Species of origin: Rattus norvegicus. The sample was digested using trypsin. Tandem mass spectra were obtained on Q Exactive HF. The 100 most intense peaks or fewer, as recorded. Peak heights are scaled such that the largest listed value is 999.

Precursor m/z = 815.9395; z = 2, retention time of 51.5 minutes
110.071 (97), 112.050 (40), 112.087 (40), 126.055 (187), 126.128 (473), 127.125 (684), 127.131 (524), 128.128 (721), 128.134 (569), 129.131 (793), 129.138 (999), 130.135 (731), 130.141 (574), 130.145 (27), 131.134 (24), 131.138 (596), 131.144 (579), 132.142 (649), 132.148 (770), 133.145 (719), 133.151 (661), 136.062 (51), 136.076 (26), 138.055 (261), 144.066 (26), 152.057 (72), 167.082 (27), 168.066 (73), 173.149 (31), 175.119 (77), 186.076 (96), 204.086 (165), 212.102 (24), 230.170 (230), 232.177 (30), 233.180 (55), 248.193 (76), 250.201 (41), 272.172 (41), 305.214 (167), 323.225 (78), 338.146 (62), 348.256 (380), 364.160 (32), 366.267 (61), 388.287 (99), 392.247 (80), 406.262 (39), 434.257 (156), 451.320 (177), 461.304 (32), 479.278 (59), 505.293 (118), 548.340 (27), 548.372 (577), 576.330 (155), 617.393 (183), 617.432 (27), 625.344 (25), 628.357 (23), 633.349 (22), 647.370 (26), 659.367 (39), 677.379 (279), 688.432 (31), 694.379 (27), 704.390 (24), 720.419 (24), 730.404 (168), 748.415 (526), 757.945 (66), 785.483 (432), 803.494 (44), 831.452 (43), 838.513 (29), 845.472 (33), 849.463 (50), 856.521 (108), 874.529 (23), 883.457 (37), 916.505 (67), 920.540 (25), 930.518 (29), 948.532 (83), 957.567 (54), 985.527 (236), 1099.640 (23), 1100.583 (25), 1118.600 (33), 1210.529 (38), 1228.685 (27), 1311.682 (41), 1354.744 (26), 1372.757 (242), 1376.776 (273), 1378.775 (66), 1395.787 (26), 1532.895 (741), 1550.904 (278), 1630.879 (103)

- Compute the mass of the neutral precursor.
  The calculation (m/z − 1.00728) × 2 returns 1629.864 Da.

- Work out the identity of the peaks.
  451.320 y(1); 548.372 y(2); 883.457 y(5); 434.257 b(1); 505.293 b(2); 576.330 b(3); 677.379 b(4); 748.415 b(5); 845.472 b(6); 916.505 b(7); 617.393 y(3)-H3PO4; 688.432 y(4)-H3PO4; 785.483 y(5)-H3PO4; 856.521 y(6)-H3PO4; 957.567 y(7)-H3PO4; 1099.640 y(9)-H3PO4; 659.367 b(4)-H2O; 730.404 b(5)-H2O; 985.527 b(8)-H3PO4; 406.262 a(1); 548.340 a(3); 720.419 a(5); 305.214 tag ion; 126.128 reporter ion; 127.125 reporter ion; 127.131 reporter ion; 128.128 reporter ion; 128.134 reporter ion; 129.131 reporter ion; 129.138 reporter ion; 130.135 reporter ion; 130.141 reporter ion; 130.145 reporter ion; 131.134 reporter ion; 131.138 reporter ion; 131.144 reporter ion; 132.142 reporter ion; 132.148 reporter ion; 133.145 reporter ion; 133.151 reporter ion

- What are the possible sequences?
  #1 [TMTpro]-EAATAPAS[Phospho]PK[TMTpro] 99%

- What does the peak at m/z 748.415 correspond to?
  mz=748.415; ion=b(5); description=the first 5 residues (EAATA), charge 1+

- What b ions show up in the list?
  b1, b2, b3, b4, b5, b6 and b7.

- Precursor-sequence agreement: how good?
  Calculated m/z 815.9385 implies an error of +1.2 ppm.